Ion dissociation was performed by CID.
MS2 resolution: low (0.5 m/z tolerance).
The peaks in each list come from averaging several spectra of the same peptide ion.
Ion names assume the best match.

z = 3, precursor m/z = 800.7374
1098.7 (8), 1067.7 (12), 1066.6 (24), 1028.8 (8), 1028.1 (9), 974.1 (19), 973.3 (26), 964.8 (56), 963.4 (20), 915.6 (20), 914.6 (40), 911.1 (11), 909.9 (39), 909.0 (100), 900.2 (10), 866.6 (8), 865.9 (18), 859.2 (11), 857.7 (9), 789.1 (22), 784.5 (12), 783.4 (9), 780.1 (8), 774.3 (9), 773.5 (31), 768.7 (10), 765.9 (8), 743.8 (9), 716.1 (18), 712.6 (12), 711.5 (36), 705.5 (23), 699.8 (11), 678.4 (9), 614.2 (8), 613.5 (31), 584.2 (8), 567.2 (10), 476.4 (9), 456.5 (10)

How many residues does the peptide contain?
Residue count: 22.

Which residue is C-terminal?
It is arginine (R).

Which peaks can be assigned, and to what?
b4 at 456.5, y4 at 476.4, y5 at 613.5, y19(3+) at 711.5, y13(2+) at 716.1, y14(2+) at 773.5, b7 at 784.5, y16(2+) at 865.9, y17(2+) at 909.0, y8 at 914.6, y8+i at 915.6, b18(2+) at 963.4, y18(2+) at 973.3, y10 at 1098.7

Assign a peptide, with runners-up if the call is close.
IGVWQSLADC(+57.02)ATAITTVHVSDR
How sure: 99%

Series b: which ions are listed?
b4, b7 and b18.

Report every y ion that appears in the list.
y4, y5, y8, y10, y13, y14, y16, y17, y18 and y19.